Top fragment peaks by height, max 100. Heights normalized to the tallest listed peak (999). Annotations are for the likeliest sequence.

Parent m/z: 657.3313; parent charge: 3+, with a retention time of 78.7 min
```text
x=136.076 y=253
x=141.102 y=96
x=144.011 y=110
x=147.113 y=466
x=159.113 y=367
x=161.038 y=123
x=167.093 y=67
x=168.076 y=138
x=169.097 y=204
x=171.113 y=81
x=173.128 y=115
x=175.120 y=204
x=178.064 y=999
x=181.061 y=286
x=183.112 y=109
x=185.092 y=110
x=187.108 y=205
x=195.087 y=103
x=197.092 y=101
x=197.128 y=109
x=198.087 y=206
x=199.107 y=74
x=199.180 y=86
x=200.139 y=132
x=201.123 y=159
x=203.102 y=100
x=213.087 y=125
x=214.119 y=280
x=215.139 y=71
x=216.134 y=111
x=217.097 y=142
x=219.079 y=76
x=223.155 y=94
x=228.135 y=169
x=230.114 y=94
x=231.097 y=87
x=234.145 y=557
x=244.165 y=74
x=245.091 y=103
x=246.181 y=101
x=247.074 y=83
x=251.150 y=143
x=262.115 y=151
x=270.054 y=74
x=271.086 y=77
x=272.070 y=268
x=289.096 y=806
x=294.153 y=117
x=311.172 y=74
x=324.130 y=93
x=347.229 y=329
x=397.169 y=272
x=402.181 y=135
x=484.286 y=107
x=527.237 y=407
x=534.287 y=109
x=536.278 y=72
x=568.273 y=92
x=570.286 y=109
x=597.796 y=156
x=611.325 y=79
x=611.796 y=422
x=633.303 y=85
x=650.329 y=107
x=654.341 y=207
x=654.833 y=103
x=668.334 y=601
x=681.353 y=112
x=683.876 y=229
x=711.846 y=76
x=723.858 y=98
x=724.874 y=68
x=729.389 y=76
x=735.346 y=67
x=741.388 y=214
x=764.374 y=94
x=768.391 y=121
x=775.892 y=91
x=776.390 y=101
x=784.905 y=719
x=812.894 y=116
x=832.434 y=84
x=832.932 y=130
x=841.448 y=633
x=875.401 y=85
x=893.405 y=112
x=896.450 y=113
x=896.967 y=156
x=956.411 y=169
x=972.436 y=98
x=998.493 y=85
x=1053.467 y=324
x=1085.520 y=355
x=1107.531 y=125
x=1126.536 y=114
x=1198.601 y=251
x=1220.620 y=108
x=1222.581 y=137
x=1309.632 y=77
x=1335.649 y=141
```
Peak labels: {"289.096": "b2", "784.905": "y13²⁺", "841.448": "y14²⁺", "234.145": "y2", "147.113": "y1", "347.229": "y3", "272.070": "b2-NH3", "683.876": "y11²⁺", "741.388": "y12²⁺", "896.967": "y15-NH3²⁺", "402.181": "b3", "832.932": "y14-NH3²⁺", "216.134": "y2-H2O", "484.286": "y4", "776.390": "y13-NH3²⁺", "832.434": "y14-H2O²⁺", "271.086": "b2-H2O"}
Suggested sequence: C[Carbamidomethyl]QLSDQQVREELHISK (0.99)
Mods: carbamidomethylation on C1
Elemental formula: C81H136N26O29S
Theoretical neutral mass: 1968.9687 Da
Error: +1.7 ppm
Intensity explained: 29%
Backbone bonds with an ion: 8 of 15
Protein's organism: Caenorhabditis elegans
Order taken from the database: C1-Q2, Q6-L12

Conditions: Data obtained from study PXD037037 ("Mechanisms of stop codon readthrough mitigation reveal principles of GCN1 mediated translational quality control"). The study covers Caenorhabditis elegans and Homo sapiens. Cleaved with trypsin. Mass spectrometer Q Exactive HF, fragmentation HCD.